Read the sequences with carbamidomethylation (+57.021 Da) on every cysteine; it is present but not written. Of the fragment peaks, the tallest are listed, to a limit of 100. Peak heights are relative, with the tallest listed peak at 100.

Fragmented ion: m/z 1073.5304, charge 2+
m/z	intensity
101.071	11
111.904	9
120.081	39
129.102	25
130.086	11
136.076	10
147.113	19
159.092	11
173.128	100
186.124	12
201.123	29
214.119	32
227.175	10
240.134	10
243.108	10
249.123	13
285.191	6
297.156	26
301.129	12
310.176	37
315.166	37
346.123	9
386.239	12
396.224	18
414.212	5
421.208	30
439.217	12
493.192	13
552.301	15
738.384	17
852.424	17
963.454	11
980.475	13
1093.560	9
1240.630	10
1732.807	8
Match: TVGGVFTEDFIQNWIEYK - very strong
Formula: C101H144N22O30; Calculated monoisotopic mass: 2145.0419 Da; Error: +2.0 ppm; Intensity explained: 93%; Measured neutral mass: 2145.046 Da; Cleavage: one end was not made by the enzyme
Annotation:
Q immonium: 101.071
F immonium: 120.081
y1-H2O: 129.102
y1-NH3: 130.086
Y immonium: 136.076
y1: 147.113
W immonium: 159.092
a2: 173.128
b2: 201.123
internal VGG: 214.119
b3-H2O: 240.134
internal QN: 243.108
internal FT: 249.123
b4-H2O: 297.156
internal NW: 301.129
y2: 310.176
b4: 315.166
internal TED: 346.123
b5-H2O: 396.224
internal NWI: 414.212
y3-H2O: 421.208
y3: 439.217
internal FTED: 493.192
y4: 552.301
y5: 738.384
y6: 852.424
y7-NH3: 963.454
y7: 980.475
y8: 1093.560
y9: 1240.630
y13: 1732.807

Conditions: The origin of the sample is Synechococcus elongatus PCC 7942 = FACHB-805. Experimental condition: strain: PCC 7942; material: isolated thylakoid membranes; genotype: wild type; medium: BG11; treatment: growth light (40 µmol photons m-2 s-1); time: 14 days. Protease used: trypsin. Instrument for these spectra: Q Exactive.